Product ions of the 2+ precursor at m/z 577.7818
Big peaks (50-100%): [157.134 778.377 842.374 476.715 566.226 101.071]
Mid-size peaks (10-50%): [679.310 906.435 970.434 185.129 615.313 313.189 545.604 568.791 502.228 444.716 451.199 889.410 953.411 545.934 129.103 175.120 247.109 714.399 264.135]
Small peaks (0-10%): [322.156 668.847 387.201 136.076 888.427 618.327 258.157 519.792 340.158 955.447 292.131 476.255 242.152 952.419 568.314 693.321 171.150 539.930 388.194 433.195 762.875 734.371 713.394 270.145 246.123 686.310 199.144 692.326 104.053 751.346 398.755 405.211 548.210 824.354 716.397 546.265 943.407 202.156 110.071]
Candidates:
1. AIQYLDEM[+15.9949]R (prob. 99%)
Mods: oxidation on M8 | Formula: C49H79N13O17S | Monoisotopic mass: 1153.5438 Da | Explained intensity: 74% | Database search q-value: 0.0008 | Order not fixed by the main ion series: A1-I2
Fragment assignments: 101.071 (immonium Q); 104.053 (immonium M); 136.076 (immonium Y); 157.134 (a2); 175.120 (y1); 185.129 (b2); 242.152 (int(IQ)); 258.157 (y2-CH4SO); 264.135 (int(QY-CO)); 292.131 (int(QY)); 313.189 (b3); 322.156 (y2); 340.158 (y5^2); 387.201 (y3-CH4SO); 451.199 (y3); 476.255 (b4); 476.715 (y7-H2O^2); 502.228 (y4-CH4SO); 548.210 (y4-H2O); 566.226 (y4); 615.313 (y5-CH4SO); 679.310 (y5); 778.377 (y6-CH4SO); 842.374 (y6); 906.435 (y7-CH4SO); 952.419 (y7-H2O); 953.411 (y7-NH3); 970.434 (y7)

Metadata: The biological material was derived from Desulfofundulus sp. TPOSR. Proteins were cut into peptides with trypsin. Note that the data were acquired on Orbitrap Exploris 480 with HCD fragmentation.